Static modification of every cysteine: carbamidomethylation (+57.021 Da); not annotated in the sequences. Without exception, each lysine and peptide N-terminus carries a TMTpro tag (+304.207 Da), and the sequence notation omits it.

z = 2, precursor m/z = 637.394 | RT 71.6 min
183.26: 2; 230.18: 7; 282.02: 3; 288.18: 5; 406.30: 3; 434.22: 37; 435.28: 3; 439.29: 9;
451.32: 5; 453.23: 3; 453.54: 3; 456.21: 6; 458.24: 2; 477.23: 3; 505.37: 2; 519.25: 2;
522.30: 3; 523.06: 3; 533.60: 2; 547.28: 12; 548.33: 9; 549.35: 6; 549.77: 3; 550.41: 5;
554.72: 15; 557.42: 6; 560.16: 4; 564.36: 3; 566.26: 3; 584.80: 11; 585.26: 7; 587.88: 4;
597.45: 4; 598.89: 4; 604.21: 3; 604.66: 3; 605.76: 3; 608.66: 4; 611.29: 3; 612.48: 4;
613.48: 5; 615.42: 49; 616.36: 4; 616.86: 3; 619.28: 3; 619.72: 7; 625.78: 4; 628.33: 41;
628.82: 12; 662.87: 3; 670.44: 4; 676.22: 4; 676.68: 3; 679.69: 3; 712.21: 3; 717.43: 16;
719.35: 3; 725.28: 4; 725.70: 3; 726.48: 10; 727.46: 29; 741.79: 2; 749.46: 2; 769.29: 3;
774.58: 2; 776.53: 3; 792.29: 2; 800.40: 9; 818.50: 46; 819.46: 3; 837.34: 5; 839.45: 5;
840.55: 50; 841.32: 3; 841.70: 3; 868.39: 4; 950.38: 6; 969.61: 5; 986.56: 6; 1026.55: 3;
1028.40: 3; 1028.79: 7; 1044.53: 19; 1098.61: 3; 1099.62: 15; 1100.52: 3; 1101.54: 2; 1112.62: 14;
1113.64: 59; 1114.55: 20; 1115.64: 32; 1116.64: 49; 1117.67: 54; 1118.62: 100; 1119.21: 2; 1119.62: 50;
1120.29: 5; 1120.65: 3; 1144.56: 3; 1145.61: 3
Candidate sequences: {"ELGLTPLAR": "near certain"}
PTMs: only the fixed ones; Molecular formula: C51[13C]7H101N13[15N]2O16; Explained intensity: 28%; Cleavages seen: 6 of 8; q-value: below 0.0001; Protein's organism: Streptomyces formicae; Precursor neutral mass: 1272.773 Da
Fragment ions:
y4: 456.21
y5: 557.42
y6: 670.44
y7: 727.46
y8: 840.55
b1: 434.22
b2: 547.28
b4: 717.43
b5: 818.50
b8: 1099.62
y4-NH3: 439.29
b5-H2O: 800.40
a1: 406.30
a2: 519.25
parent-H2O(2+): 628.33
b1 isotope: 435.28
b5 isotope: 819.46
b8 isotope: 1100.52

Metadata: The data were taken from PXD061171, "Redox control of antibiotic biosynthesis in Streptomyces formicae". The sample is from Streptomyces formicae. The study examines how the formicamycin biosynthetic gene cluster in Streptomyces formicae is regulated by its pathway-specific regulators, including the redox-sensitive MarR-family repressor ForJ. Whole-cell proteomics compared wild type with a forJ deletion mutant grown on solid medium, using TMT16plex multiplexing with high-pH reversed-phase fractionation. Recorded for this sample: material: whole-cell biomass; medium: SFM agar; time: 5 days growth. Protein cleavage by trypsin. Instrument: Orbitrap Eclipse; fragmentation: CID. Fragment m/z values are accurate only to about 0.5.